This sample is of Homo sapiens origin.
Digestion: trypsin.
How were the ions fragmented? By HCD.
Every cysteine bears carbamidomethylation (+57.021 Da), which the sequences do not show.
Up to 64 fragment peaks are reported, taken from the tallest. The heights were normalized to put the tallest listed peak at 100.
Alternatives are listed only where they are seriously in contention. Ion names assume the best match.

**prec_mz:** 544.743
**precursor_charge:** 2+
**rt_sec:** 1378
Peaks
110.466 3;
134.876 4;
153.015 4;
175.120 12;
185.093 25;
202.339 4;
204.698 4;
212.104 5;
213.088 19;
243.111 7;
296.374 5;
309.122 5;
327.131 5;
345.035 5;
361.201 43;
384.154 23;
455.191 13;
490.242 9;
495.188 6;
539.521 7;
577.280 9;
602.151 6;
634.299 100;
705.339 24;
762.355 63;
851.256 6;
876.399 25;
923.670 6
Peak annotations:
ion	m/z
y1+ +R	175.120
y2+ +W	361.201
y3+ +E	490.242
y4+ +S	577.280
y5+ +G	634.299
y6+ +A	705.339
y7+ +G	762.355
y8+ +N	876.399
b2+ +DP	213.088
b3+ +N	327.131
b4+ +G	384.154
b5+ +A	455.191
b3-H2O+	309.122
b6-NH3+	495.188
a2+	185.093
int(PN)	212.104
int(NGA)	243.111
Candidate: DPNGAGSEWR
Assignment confidence: 0.99
Molecular formula: C45H65N15O17
Matched intensity: 88%
Protein match: Zinc finger protein 747 (ZNF747, Q9BV97)
Protein positions: 23-32
Organism: Homo sapiens
Observed mass: 1087.471 Da
Order not fixed by the main ion series: D1-P2